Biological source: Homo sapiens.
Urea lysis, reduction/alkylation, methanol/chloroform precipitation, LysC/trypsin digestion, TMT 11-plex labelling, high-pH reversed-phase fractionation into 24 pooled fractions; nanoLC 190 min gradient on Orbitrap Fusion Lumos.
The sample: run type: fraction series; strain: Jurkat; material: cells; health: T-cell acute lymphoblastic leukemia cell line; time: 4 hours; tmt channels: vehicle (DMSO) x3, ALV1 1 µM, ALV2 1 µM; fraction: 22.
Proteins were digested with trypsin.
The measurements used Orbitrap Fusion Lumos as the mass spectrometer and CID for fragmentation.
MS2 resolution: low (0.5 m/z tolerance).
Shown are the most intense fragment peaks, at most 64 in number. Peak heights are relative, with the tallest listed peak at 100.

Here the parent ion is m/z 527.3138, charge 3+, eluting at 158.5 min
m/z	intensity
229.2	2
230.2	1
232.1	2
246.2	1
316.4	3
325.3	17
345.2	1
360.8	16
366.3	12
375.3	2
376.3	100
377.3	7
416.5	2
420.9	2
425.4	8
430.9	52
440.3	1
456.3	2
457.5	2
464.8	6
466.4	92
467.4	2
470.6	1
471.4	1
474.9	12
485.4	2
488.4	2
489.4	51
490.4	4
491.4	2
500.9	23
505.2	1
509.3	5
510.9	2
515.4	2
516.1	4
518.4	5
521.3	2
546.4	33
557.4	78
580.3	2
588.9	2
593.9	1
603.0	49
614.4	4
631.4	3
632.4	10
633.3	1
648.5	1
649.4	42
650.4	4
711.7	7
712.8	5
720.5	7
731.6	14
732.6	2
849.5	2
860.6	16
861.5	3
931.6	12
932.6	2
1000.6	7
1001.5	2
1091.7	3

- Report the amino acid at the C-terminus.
  Lysine, symbol K.

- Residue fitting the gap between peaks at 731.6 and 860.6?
  Gap 129.0: glutamate (E), residue mass 129.0.

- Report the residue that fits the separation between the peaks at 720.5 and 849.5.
  Gap: 129.0 | Match: glutamate (E) | Residue mass: 129.0

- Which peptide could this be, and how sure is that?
  (tmt)-AALFVEAC(cam)LK(tmt) (99%)

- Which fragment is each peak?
  y1+ (376.3), b7++ (466.4), b6++ (430.9), y2+ (489.4), b9++ (603.0), y3+ (649.4), b8++ (546.4), y3++ (325.3), y4++ (360.8), b6+ (860.6), b5+ (731.6), b5++ (366.3), y6++ (474.9), b7+ (931.6), b4+ (632.4), y5++ (425.4), y4+ (720.5), y1+ isotope (377.3), y3+ isotope (650.4), y2+ isotope (490.4), b4-H2O+ (614.4), b8+ (1091.7), b6+ isotope (861.5), y5+ (849.5), b5+ isotope (732.6), b7+ isotope (932.6), b4+ isotope (633.3)

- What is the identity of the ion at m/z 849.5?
  The ion observed at m/z 849.5 is y5+. It represents the last 5 residues (EACLK), charge 1+.

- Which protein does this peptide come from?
  WD repeat-containing protein 11 (WDR11, Q9BZH6), residues 1153 to 1162.

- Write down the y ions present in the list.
  y1, y2, y3, y4, y5 and y6.

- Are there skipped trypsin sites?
  The peptide contains none.